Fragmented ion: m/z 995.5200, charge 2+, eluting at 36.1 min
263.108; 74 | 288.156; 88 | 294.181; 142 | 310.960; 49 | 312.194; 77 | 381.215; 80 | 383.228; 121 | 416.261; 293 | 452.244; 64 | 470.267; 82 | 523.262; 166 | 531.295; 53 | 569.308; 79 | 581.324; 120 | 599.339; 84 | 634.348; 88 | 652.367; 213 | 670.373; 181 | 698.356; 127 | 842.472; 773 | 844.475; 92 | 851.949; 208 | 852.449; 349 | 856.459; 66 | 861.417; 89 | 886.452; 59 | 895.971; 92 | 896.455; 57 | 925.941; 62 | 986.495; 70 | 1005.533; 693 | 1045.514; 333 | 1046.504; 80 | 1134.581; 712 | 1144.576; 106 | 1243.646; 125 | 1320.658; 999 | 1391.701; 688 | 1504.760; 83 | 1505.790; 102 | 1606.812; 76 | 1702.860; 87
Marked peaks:
1320.658 y(11)
842.472 y(8)
1134.581 y(10)
1005.533 y(9)
1391.701 y(12)
852.449 y(15)++ isotope
416.261 y(4)
652.367 b(7)-H2O
851.949 y(15)++
670.373 b(7)
294.181 int(PTL-H2O)
383.228 int(PTLA)
581.324 b(6)-H2O
288.156 b(3)
1702.860 y(15)
599.339 b(6)
1504.760 y(13)
569.308 int(PTLAW)
312.194 int(PTL)
986.495 precursor-H2O++
856.459 b(8)
886.452 y(16)-H2O++
531.295 y(5)
Peptide: SLSPTLAWEYPTLDGLAR (very strong)
Chemical formula: C91H140N22O28; Calculated monoisotopic mass: 1989.0207 Da; Mass error: +2.4 ppm; Intensity explained: 76%; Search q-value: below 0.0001; Protein match: Polyketide synthase type I (MXAN_4530, Q1D3S5); Location: 126-143; Precursor neutral mass: 1989.025 Da; Order not shown by the fragments: S1-S3, P4-T5, P11-L13, G15-R18

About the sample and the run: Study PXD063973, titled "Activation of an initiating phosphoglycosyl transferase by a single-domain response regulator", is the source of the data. Derived from Myxococcus xanthus DK 1622. Recorded for this sample: strain: DK1622 background; material: cells. Digestion: trypsin. Which instrument and fragmentation? Orbitrap Exploris 480 and HCD.